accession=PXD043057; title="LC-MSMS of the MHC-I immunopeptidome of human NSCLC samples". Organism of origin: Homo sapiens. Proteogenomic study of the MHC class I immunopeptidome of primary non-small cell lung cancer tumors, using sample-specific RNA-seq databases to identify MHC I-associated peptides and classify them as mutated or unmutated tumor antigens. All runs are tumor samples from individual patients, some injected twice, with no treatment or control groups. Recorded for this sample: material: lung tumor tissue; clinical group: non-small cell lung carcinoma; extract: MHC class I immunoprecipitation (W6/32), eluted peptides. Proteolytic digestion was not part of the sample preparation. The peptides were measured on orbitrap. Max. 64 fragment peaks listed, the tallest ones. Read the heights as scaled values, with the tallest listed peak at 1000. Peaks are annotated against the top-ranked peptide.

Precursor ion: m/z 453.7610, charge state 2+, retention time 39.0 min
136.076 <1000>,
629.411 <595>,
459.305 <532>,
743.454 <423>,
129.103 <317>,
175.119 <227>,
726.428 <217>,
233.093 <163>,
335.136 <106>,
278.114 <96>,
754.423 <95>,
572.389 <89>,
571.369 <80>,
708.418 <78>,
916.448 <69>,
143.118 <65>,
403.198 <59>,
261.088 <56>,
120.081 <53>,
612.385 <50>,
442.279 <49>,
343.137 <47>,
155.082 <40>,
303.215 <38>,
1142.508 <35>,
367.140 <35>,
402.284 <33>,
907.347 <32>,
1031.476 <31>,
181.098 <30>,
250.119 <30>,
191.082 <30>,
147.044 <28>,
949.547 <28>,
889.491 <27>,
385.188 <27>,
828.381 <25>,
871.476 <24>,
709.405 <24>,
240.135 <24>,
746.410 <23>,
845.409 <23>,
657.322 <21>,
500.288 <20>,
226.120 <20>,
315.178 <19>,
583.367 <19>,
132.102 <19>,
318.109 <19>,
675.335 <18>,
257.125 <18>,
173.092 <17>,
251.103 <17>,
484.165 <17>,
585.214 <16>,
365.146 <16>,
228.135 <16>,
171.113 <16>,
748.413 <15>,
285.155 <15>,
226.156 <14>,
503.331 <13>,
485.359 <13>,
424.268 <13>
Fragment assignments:
- y1, 175.119
- y2, 303.215
- y3, 402.284
- y4, 459.305
- y5, 572.389
- y6, 629.411
- y7, 743.454
- b2, 278.114
- b3, 335.136
- y4-NH3, 442.279
- y6-NH3, 612.385
- y7-NH3, 726.428
- b2-NH3, 261.088
- b3-NH3, 318.109
- a2, 250.119
- internal GI-CO, 143.118
- internal GI, 171.113
- internal GIG, 228.135
- internal NGI, 285.155
- imm(Y), 136.076
Peptide: YNGIGVKR (0.99)
Chemical formula: C40H67N13O11; Theoretical neutral mass: 905.5083 Da; Mass error: -0.9 ppm; Intensity explained: 68%; Cleavages seen: 7 of 7; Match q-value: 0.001; Protein match: Protein sel-1 homolog 1 (SEL1L, Q9UBV2); Species: Homo sapiens; Neutral mass: 905.507 Da